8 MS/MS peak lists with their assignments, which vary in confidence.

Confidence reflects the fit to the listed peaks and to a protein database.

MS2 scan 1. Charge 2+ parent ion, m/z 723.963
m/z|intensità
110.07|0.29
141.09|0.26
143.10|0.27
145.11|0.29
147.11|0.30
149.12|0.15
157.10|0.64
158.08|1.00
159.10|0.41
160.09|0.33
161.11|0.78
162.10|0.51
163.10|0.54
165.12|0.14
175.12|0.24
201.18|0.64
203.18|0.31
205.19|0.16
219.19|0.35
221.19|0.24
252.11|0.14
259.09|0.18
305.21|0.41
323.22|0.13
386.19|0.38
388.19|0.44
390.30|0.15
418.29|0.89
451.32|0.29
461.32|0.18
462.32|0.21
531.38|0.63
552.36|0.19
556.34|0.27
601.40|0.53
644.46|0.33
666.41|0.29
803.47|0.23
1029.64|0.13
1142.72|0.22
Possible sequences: {"[iTRAQ8plex]-ILLHNTK[iTRAQ8plex]": "99%"}
Bonds covered: 6 of 6
Precursor neutral mass: 1445.911 Da
Ions assigned: 110.07 imm(H), 305.21 cleaved tag, 390.30 a1, 418.29 b1, 451.32 y1, 531.38 b2, 552.36 y2, 644.46 b3, 666.41 y3, 803.47 y4, 1029.64 y6

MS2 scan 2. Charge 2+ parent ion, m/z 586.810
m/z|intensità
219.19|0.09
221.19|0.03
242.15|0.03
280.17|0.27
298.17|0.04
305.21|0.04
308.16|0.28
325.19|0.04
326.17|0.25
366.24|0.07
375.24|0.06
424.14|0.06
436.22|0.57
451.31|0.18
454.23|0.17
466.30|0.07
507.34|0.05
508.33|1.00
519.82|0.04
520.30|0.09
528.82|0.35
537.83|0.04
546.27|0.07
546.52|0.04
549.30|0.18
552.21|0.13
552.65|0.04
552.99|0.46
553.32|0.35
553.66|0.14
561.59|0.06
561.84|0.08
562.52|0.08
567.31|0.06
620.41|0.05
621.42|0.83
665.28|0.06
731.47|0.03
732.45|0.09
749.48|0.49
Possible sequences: {"[Acetyl]-TS[Phospho]LQLGK[iTRAQ8plex]": "65%", "[Acetyl]-T[Phospho]SLQLGK[iTRAQ8plex]": "25%"}
The fragments leave the site open.
Precursor neutral mass: 1171.605 Da
Ions assigned for the leading candidate: 242.15 internal LQ, 305.21 cleaved tag, 326.17 b3-H3PO4, 375.24 y4^2, 424.14 b3, 451.31 y1, 454.23 b4-H3PO4, 466.30 y6-H3PO4^2, 508.33 y2, 552.21 b4, 567.31 b5-H3PO4, 621.42 y3, 665.28 b5, 731.47 y4-H2O, 732.45 y4-NH3, 749.48 y4

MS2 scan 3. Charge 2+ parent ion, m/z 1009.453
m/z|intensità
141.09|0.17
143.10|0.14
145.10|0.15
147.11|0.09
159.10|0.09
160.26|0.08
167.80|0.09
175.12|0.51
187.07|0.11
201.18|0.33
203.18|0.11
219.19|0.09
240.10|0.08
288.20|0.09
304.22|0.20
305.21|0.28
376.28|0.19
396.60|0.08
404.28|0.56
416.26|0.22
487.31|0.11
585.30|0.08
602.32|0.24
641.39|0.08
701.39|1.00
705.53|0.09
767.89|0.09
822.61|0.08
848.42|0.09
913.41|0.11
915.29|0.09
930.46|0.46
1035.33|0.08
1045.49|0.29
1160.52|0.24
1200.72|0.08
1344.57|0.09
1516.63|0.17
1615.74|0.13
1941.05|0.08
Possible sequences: {"[iTRAQ8plex]-VTAS[Phospho]DDDNDVGEQIR": "85%", "[iTRAQ8plex]-VT[Phospho]ASDDDNDVGEQIR": "10%"}
The fragments leave the site open.
Bonds covered: 9 of 14
Precursor neutral mass: 2016.891 Da
Ions assigned for the leading candidate: 175.12 y1, 187.07 internal GE, 288.20 y2, 376.28 a1, 404.28 b1, 416.26 y3, 487.31 b2-H2O, 585.30 y5-NH3, 602.32 y5, 701.39 y6, 930.46 y8, 1045.49 y9, 1160.52 y10, 1344.57 y12-H3PO4

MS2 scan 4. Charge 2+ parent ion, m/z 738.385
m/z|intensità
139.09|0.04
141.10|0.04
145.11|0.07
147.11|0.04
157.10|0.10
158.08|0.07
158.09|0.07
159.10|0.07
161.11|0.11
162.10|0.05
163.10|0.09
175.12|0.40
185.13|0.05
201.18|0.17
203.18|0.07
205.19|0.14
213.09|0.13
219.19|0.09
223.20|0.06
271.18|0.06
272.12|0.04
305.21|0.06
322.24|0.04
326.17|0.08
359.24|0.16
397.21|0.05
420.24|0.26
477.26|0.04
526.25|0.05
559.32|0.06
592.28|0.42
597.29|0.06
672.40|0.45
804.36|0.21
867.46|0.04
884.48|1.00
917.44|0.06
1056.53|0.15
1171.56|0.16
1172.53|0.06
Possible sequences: {"[iTRAQ8plex]-DGDPDLAEAIR": "99%"}
Bonds covered: 7 of 10
Precursor neutral mass: 1474.755 Da
Ions assigned: 158.09 y1-NH3, 175.12 y1, 185.13 internal LA, 213.09 internal DP, 271.18 y2-NH3, 272.12 internal AEA, 326.17 internal PDL, 359.24 y3, 397.21 internal PDLA, 420.24 b1, 477.26 b2, 526.25 internal PDLAE, 559.32 y5, 592.28 b3, 597.29 internal PDLAEA, 672.40 y6, 804.36 b5, 867.46 y8-NH3, 884.48 y8, 917.44 b6, 1056.53 y10

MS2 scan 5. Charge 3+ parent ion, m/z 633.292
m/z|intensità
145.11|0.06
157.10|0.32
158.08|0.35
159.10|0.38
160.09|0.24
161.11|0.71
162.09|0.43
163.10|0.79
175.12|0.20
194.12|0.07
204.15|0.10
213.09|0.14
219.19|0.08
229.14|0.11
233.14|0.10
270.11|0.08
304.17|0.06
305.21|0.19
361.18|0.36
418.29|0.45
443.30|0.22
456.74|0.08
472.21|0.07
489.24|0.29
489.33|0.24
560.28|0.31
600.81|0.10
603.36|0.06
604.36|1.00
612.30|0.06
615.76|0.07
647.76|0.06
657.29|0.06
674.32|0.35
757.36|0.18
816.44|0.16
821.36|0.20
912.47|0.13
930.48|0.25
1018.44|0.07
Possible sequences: {"[iTRAQ8plex]-IADPDGGM[Oxidation]M[Oxidation]NAQGER": "99%"}
Bonds covered: 11 of 14
Precursor neutral mass: 1896.854 Da
Ions assigned: 175.12 y1, 213.09 internal DP, 270.11 internal PDG, 305.21 cleaved tag, 361.18 y3, 418.29 b1, 472.21 y4-NH3, 489.24 y4, 489.33 b2, 560.28 y5, 604.36 b3, 615.76 y12-CH4SO^2, 647.76 y12^2, 657.29 y6-NH3, 674.32 y6, 757.36 y7-CH4SO, 816.44 b5, 821.36 y7, 912.47 b7-H2O, 930.48 b7, 1018.44 y10-CH4SO

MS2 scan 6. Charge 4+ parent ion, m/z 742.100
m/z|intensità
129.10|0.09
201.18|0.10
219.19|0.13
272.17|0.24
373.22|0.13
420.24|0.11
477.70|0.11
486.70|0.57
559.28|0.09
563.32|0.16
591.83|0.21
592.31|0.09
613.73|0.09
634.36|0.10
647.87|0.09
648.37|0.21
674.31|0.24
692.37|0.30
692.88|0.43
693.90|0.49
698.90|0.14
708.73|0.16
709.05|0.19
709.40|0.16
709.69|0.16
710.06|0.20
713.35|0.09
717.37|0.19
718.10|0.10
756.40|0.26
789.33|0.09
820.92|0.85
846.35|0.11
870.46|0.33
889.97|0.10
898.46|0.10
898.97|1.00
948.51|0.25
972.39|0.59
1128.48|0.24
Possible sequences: {"[iTRAQ8plex]-DASDK[iTRAQ8plex]GLTDEVGVGS[Phospho]GDDGETPR": "99%"}
Bonds covered: 16 of 22
Precursor neutral mass: 2964.371 Da
Ions assigned: 272.17 y2, 373.22 y3, 420.24 b1, 486.70 y10-H3PO4^2, 559.28 y5, 563.32 b5^2, 591.83 b6^2, 613.73 y12^2, 648.37 b7^2, 674.31 y6, 698.90 b8^2, 756.40 b9^2, 789.33 y7, 820.92 b10^2, 846.35 y8, 870.46 b11^2, 889.97 b12-H2O^2, 898.97 b12^2, 948.51 b13^2, 972.39 y10-H3PO4, 1128.48 y12-H3PO4

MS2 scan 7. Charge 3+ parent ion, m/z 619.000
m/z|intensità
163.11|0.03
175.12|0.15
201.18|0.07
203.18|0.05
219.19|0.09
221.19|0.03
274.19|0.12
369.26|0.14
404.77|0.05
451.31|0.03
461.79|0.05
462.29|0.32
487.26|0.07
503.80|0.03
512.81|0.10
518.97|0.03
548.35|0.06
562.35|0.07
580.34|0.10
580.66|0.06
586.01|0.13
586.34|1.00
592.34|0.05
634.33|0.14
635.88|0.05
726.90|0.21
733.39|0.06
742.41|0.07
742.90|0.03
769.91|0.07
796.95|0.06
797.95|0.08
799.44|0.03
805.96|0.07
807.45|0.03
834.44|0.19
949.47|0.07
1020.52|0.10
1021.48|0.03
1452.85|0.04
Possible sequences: {"[iTRAQ8plex]-K[iTRAQ8plex]ADTVFSGS[Phospho]VR": "75%", "[iTRAQ8plex]-K[iTRAQ8plex]ADTVFS[Phospho]GSVR": "25%"}
The fragments leave the site open.
Precursor neutral mass: 1853.978 Da
Ions assigned for the leading candidate: 175.12 y1, 274.19 y2, 369.26 b1^2, 404.77 b2^2, 462.29 b3^2, 487.26 y5-H3PO4, 503.80 b4-H2O^2, 512.81 b4^2, 562.35 b5^2, 586.34 prec-H3PO4^3, 634.33 y6-H3PO4, 635.88 b6^2, 733.39 y7-H3PO4, 742.41 b9-H3PO4^2, 834.44 y8-H3PO4, 949.47 y9-H3PO4, 1020.52 y10-H3PO4

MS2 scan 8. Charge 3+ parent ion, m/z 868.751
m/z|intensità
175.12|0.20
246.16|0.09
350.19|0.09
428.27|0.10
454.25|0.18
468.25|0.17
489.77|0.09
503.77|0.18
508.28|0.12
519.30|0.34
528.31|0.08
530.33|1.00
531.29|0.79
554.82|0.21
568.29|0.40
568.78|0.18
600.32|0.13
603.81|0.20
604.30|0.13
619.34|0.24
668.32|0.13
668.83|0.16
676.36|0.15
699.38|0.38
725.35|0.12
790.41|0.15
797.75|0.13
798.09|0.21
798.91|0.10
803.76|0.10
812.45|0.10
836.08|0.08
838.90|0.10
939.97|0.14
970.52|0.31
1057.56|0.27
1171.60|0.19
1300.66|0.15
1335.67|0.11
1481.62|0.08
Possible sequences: {"[iTRAQ8plex]-RS[Phospho]PPLAEAENSTGIVS[Phospho]PSTAR": "99%"}
Bonds covered: 9 of 20
Precursor neutral mass: 2603.231 Da
Ions assigned: 175.12 y1, 246.16 y2, 350.19 y7-H3PO4^2, 468.25 b5^2, 503.77 b6^2, 519.30 b7-H3PO4^2, 530.33 b2-H3PO4, 531.29 y5, 554.82 b8-H3PO4^2, 568.29 b7^2, 600.32 a2, 603.81 b8^2, 619.34 b9-H3PO4^2, 668.32 b9^2, 668.83 b9^2+i, 676.36 b10-H3PO4^2, 699.38 y7-H3PO4, 725.35 b3, 798.91 b13-H3PO4^2, 812.45 y8-H3PO4, 836.08 prec-H3PO4^3, 838.90 b13-H2O^2, 939.97 y19-H3PO4^2, 970.52 y10-H3PO4, 1057.56 y11-H3PO4, 1171.60 y12-H3PO4, 1300.66 y13-H3PO4, 1335.67 b9

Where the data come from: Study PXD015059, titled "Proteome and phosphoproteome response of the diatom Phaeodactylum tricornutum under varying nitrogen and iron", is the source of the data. Sample: Phaeodactylum tricornutum. Proteolysis was carried out with trypsin. MS instrument: LTQ Orbitrap Velos.